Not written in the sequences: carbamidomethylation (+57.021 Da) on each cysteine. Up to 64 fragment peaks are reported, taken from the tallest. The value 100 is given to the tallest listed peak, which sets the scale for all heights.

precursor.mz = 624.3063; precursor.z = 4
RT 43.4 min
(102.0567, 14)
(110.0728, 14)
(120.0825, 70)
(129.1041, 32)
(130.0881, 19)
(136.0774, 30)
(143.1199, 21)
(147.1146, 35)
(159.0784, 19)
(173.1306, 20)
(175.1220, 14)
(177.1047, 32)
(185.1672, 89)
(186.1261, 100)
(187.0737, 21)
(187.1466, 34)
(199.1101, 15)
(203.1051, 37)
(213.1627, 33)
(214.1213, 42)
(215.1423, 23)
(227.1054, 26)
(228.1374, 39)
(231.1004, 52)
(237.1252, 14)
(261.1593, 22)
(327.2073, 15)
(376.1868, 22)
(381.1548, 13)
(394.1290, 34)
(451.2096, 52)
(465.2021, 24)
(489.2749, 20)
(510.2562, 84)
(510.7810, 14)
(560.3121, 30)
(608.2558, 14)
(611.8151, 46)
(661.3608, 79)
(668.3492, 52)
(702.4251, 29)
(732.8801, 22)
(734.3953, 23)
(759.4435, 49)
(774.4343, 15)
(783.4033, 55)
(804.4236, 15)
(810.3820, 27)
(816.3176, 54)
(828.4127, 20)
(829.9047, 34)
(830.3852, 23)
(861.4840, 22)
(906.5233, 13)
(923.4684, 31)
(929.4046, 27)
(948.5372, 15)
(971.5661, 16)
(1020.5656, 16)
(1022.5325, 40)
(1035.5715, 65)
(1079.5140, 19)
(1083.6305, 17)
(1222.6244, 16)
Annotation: imm F at 120.0825; y14++ at 783.4033; b7 at 816.3176; y12++ at 668.3492; y7 at 759.4435; y11++ at 611.8151; y1 at 147.1146; a2 at 177.1047; y1-H2O at 129.1041; y6 at 702.4251; b8 at 929.4046; b8++ at 465.2021; y13++ at 732.8801; y1-NH3 at 130.0881; y9 at 1020.5656; y11 at 1222.6244; imm E at 102.0567; imm H at 110.0728; y9++ at 510.7810; y8 at 906.5233
Putative peptide: GFQHECGITELSDNFGPTTQKK
Confidence: 0.90
Could also be: nothing close
Calculated mass: 2493.1594 Da
Mass error: +14.7 ppm
Matched intensity: 31%
Bonds covered: 10 of 21
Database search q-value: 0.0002
Protein match: Uncharacterized protein (BN424_mp0033, A0A1Z5AWX6)
Residues: 43-64
Order taken from the database: G1-G7, S12-D13, P17-K21

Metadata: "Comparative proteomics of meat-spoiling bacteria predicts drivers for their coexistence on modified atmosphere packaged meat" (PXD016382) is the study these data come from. Recorded for this sample: material: bacterial cells; medium: meat simulation medium; time: exponential growth phase. The protein sample was treated with trypsin for digestion. Instrument: Q Exactive HF-X (fragmentation by HCD).